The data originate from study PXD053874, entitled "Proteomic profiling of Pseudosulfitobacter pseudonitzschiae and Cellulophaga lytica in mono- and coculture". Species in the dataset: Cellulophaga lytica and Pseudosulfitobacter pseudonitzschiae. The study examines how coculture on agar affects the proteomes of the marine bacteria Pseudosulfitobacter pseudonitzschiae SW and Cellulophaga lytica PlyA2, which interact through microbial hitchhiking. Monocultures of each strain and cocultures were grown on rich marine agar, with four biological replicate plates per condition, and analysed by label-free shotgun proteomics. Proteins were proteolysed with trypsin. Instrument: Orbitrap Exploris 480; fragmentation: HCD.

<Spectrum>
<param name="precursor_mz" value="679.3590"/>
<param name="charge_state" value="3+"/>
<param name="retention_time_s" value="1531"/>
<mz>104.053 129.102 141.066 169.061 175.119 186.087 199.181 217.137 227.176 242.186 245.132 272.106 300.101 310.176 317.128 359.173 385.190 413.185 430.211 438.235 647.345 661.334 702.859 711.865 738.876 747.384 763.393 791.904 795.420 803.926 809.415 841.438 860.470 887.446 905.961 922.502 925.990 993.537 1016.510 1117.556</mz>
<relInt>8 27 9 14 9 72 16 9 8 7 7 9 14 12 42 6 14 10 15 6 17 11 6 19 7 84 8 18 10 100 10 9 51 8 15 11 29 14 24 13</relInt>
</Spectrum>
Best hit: ANMLIAEGDKALENKQYK
Confidence: 0.99
Lower-ranked matches: none close
Mass error: +7.0 ppm | Matched intensity: 80% | Cleavages seen: 11 of 17 | Protein: Heat shock protein 70 (Celly_2124, F0REX0) | Taxon: Cellulophaga lytica | Precursor neutral mass: 2035.055 Da
Identified fragments: 803.926 = y14++ | 747.384 = y13++ | 186.087 = b2 | 860.470 = y15++ | 317.128 = b3 | 925.990 = y16++ | 129.102 = y1-H2O | 711.865 = y12++ | 647.345 = y11++ | 199.181 = int. LI-CO | 430.211 = b4 | 993.537 = y8 | 169.061 = b2-NH3 | 300.101 = b3-NH3 | 310.176 = y2 | 922.502 = y7 | 809.415 = y6 | 795.420 = y14-NH3++ | 413.185 = b4-NH3 | 217.137 = int. ML-CO | 227.176 = int. LI | 104.053 = imm(M) | 245.132 = int. ML | 738.876 = y13-NH3++ | 438.235 = y3 | 702.859 = y12-H2O++ | 359.173 = int. NML